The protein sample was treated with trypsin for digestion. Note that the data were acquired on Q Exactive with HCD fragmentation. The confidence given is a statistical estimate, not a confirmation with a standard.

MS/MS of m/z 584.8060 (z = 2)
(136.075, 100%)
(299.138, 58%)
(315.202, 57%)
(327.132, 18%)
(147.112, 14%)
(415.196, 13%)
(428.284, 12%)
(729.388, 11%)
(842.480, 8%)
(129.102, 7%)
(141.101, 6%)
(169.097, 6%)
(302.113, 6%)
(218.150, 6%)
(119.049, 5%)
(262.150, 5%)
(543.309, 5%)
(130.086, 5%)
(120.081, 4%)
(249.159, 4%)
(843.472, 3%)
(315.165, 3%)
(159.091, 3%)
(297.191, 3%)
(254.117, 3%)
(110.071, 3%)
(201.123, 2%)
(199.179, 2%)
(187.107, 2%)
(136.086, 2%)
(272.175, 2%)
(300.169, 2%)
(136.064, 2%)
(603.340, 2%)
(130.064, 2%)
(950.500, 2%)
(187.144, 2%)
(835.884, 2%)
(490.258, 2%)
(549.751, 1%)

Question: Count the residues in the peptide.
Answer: It contains 9 residues.

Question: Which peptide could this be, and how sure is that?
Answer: YYIWDIPAK (near certain, 99%)

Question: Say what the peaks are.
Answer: {"136.075": "immonium Y", "299.138": "a_2", "315.202": "y_3", "327.132": "b_2", "147.112": "y_1", "415.196": "internal IWD", "428.284": "y_4", "729.388": "y_6", "842.480": "y_7", "129.102": "y_1-H2O", "141.101": "internal PA-CO", "169.097": "internal PA", "302.113": "internal WD", "218.150": "y_2", "543.309": "y_5", "130.086": "y_1-NH3", "159.091": "immonium W", "297.191": "y_3-H2O", "201.123": "y_2-NH3", "272.175": "internal IW-CO", "300.169": "internal IW"}

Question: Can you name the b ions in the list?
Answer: b2.

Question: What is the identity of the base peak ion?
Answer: The ion observed at m/z 136.075 is immonium Y. It represents the immonium ion of tyrosine.

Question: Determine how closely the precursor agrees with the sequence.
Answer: Computed m/z 584.8055, giving +0.9 ppm error.